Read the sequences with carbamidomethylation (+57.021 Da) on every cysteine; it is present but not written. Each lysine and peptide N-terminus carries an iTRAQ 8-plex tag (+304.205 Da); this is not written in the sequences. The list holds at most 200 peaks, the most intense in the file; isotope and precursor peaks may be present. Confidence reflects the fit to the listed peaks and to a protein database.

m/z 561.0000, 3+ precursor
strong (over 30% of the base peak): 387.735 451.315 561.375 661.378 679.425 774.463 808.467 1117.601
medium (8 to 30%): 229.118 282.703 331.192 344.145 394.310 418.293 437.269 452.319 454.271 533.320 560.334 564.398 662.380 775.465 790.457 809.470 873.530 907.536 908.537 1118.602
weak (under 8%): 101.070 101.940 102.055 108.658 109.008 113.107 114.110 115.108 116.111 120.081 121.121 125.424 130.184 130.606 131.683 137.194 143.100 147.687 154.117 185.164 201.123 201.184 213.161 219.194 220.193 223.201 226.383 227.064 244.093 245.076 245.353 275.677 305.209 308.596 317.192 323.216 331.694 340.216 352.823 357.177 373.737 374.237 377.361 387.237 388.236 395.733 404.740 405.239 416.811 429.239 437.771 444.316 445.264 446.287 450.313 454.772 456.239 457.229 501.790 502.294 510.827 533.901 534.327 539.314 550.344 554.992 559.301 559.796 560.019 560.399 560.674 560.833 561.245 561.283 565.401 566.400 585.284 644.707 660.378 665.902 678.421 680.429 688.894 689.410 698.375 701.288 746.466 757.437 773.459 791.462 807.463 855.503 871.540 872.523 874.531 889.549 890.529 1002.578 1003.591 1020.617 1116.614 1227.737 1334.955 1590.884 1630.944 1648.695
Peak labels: 451.315 (y1) | 564.398 (y2) | 282.703 (y2(2+)) | 679.425 (y3) | 340.216 (y3(2+)) | 808.467 (y4) | 404.740 (y4(2+)) | 907.536 (y5) | 454.271 (y5(2+)) | 1020.617 (y6) | 418.293 (b1) | 533.320 (b2) | 661.378 (b3) | 774.463 (b4) | 873.530 (b5) | 1002.578 (b6) | 1117.601 (b7) | 790.457 (y4-H2O) | 395.733 (y4-H2O(2+)) | 445.264 (y5-H2O(2+)) | 757.437 (b4-NH3) | 746.466 (a4) | 554.992 (precursor-H2O(3+)) | 201.123 (int VE-CO) | 227.064 (int ED-H2O) | 229.118 (int VE) | 244.093 (int DQ) | 245.076 (int ED) | 344.145 (int VED) | 357.177 (int DQI) | 456.239 (int DQIV) | 457.229 (int IVED) | 101.070 (immonium Q) | 102.055 (immonium E) | 305.209 (tag ion) | 113.107 (reporter ion) | 114.110 (reporter ion) | 115.108 (reporter ion) | 116.111 (reporter ion) | 121.121 (reporter ion) | 405.239 (y4(2+) iso1) | 452.319 (y1 iso1) | 454.772 (y5(2+) iso1) | 534.327 (b2 iso1) | 565.401 (y2 iso1) | 566.400 (y2 iso2) | 662.380 (b3 iso1) | 680.429 (y3 iso1) | 775.465 (b4 iso1) | 791.462 (y4-H2O iso1) | 809.470 (y4 iso1) | 874.531 (b5 iso1) | 908.537 (y5 iso1) | 1118.602 (b7 iso1)
Candidate peptides:
- IDQIVEDLK (prob. 99%)
Elemental formula: C61[13C]14H129N17[15N]2O23
Monoisotopic mass: 1679.9919 Da
Explained intensity: 71%
Backbone bonds with an ion: 8 of 8
Protein's organism: Phaeodactylum tricornutum

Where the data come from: Species of origin: Phaeodactylum tricornutum. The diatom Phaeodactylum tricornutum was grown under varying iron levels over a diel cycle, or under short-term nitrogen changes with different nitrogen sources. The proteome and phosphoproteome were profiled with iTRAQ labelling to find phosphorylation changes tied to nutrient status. Protease used: trypsin. For these measurements the instrument was LTQ Orbitrap Velos.